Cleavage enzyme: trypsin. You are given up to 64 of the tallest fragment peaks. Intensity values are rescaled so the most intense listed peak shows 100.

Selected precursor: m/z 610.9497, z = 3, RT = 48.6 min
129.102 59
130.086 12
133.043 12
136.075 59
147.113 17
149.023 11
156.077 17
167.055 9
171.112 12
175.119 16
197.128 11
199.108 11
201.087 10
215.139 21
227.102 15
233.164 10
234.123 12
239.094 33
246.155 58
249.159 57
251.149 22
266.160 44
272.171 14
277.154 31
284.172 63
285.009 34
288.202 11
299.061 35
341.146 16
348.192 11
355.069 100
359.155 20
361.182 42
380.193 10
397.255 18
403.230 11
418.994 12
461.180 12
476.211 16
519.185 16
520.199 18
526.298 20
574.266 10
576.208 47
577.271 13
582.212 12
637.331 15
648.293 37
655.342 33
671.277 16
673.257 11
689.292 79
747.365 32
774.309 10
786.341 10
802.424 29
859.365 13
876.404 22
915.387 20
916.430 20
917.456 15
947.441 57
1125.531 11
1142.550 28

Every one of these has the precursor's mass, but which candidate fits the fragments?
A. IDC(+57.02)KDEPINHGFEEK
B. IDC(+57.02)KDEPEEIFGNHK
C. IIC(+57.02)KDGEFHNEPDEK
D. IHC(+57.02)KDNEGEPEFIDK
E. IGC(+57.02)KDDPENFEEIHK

E, peptide IGC(+57.02)KDDPENFEEIHK.

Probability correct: 99%
Fragment matches: 689.292 = b6; 284.172 = y2; 129.102 = y1-H2O; 266.160 = y2-H2O; 655.342 = y5; 1142.550 = y9; 915.387 = b8; 359.155 = int. KDD; 526.298 = y4; 397.255 = y3; 147.113 = y1; 519.185 = int. C(+57.02)KDD; 671.277 = b6-H2O; 341.146 = int. PEN; 637.331 = y5-H2O; 171.112 = b2; 461.180 = int. GC(+57.02)KD; 133.043 = imm(C(cam)); 130.086 = y1-NH3; 1125.531 = y9-NH3; 574.266 = b5; 380.193 = int. EIH; 786.341 = b7